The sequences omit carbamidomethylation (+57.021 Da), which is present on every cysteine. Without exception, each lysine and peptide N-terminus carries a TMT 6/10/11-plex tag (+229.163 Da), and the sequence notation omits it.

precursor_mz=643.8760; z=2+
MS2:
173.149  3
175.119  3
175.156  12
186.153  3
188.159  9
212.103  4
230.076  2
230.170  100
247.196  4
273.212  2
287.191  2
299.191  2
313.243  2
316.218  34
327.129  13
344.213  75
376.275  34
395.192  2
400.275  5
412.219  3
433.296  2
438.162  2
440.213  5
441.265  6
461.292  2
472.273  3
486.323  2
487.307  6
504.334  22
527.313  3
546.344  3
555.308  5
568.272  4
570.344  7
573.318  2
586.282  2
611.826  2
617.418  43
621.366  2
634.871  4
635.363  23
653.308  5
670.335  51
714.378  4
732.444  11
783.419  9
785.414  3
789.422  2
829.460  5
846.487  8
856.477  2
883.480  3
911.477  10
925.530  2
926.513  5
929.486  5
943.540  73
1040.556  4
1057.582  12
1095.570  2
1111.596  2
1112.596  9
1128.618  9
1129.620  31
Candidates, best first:
1. NPNDLQK - 99%
Chemical formula: C50[13C]8H97N13[15N]2O17 | Precursor mass error: -1.7 ppm | Measured neutral mass: 1285.737 Da | Residues the ladder does not order: none
Peak labels: 212.10 int(PN); 230.08 int(ND); 230.17 whole tag; 316.22 a(1); 327.13 int(PND); 344.21 b(1); 376.28 y(1); 440.21 int(PNDL); 441.27 b(2); 472.27 y(6)²⁺; 486.32 y(2)-H2O; 487.31 y(2)-NH3; 504.33 y(2); 527.31 a(3); 555.31 b(3); 568.27 int(PNDLQ); 617.42 y(3); 634.87 prec-H2O²⁺; 635.36 prec-NH3²⁺; 653.31 b(4)-NH3; 670.34 b(4); 732.44 y(4); 783.42 b(5); 829.46 y(5)-NH3; 846.49 y(5); 883.48 a(6); 911.48 b(6); 925.53 y(6)-H2O; 926.51 y(6)-NH3; 943.54 y(6)

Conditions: Taxon: Mus musculus. The proteins were cleaved with trypsin. Acquisition was done on Orbitrap Fusion Lumos.